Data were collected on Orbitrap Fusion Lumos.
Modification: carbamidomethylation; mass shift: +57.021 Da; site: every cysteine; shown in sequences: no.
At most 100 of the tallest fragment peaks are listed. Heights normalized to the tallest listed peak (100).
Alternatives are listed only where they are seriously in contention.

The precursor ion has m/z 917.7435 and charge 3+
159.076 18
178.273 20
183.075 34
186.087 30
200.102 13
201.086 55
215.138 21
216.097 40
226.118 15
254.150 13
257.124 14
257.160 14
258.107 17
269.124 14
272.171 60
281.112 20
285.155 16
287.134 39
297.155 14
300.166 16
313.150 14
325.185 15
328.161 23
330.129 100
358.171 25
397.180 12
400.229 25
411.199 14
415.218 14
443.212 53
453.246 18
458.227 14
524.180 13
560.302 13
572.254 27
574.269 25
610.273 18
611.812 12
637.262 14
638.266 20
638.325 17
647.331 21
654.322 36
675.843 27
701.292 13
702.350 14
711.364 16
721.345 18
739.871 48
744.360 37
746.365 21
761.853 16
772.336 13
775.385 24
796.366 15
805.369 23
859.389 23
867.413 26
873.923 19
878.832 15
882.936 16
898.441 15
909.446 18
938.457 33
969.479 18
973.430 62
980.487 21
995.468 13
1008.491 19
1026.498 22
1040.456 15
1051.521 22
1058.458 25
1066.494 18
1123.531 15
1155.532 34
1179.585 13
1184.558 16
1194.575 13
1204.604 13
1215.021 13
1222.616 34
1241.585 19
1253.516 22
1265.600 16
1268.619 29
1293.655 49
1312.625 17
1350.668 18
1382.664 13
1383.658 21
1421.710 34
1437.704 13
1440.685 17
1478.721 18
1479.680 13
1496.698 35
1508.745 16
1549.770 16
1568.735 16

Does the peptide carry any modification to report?
Yes, record acetylation on the N-terminus and phosphorylation on S15.

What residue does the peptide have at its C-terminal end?
R, arginine.

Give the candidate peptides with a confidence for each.
- [+42.0106]-SAEIEEATNAVNNLS[+79.9663]INDSEQQPR	firm, 99%

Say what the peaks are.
{"b2-H2O+": 183.08, "b2+": 201.09, "int ATN-H2O": 269.12, "y2+": 272.17, "int NAV": 285.16, "int ATN": 287.13, "int VNN": 328.16, "b3+": 330.13, "int ATNA": 358.17, "y3+": 400.23, "a4+": 415.22, "b4+": 443.21, "b5+": 572.25, "b6+": 701.29, "y6+": 744.36, "b7+": 772.34, "y7+": 859.39, "y8+": 973.43, "b10-H2O+": 1040.46, "b10+": 1058.46, "y10-H3PO4+": 1155.53, "y10+": 1253.52, "y11-H3PO4+": 1268.62, "y12-H3PO4+": 1382.66, "y13-H3PO4+": 1496.70}

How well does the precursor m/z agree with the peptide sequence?
Since the calculated m/z is 917.7417, the error works out to +2.0 ppm.

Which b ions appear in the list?
b2, b3, b4, b5, b6, b7 and b10.

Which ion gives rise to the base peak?
m/z 330.129: b3+, the first 3 residues (SAE), charge 1+.

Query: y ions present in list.
y2, y3, y6, y7, y8 and y10.